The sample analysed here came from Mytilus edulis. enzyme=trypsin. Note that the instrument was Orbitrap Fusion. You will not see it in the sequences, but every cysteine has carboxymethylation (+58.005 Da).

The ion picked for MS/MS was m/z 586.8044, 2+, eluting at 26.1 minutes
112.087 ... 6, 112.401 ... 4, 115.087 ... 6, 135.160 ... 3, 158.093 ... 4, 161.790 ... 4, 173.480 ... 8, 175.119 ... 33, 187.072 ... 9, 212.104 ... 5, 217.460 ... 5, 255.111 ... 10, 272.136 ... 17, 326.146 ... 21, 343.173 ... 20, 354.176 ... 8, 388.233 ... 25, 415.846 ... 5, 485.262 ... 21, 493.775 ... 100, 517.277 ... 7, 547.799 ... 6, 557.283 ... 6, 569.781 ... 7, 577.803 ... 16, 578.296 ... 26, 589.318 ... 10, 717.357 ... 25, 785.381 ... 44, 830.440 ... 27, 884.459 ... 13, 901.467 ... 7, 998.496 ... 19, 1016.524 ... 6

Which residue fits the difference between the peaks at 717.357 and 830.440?
A gap of 113.083 fits leucine or isoleucine (L/I), residue mass 113.084.

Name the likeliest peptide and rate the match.
1. ADRLQ(deam)AEVNR (0.95)

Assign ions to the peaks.
| m/z | ion |
|---|---|
| 493.78 | y8++ |
| 785.38 | b7 |
| 175.12 | y1 |
| 830.44 | y7 |
| 578.30 | parent-NH3++ |
| 717.36 | y6 |
| 388.23 | y3 |
| 485.26 | y8-NH3++ |
| 326.15 | b3-NH3 |
| 343.17 | b3 |
| 998.50 | b9 |
| 272.14 | y2-NH3 |
| 577.80 | parent-H2O++ |
| 884.46 | b8 |
| 187.07 | b2 |
| 517.28 | y4 |
| 112.09 | imm. R-NH3 |
| 158.09 | y1-NH3 |

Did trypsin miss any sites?
Cleavage did not occur after R3; the total is 1.

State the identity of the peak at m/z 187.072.
Peak m/z 187.072 -> b2: the first 2 residues (AD), charge 1+.

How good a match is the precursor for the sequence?
Theoretical m/z = 586.8046, thus error = -0.3 ppm.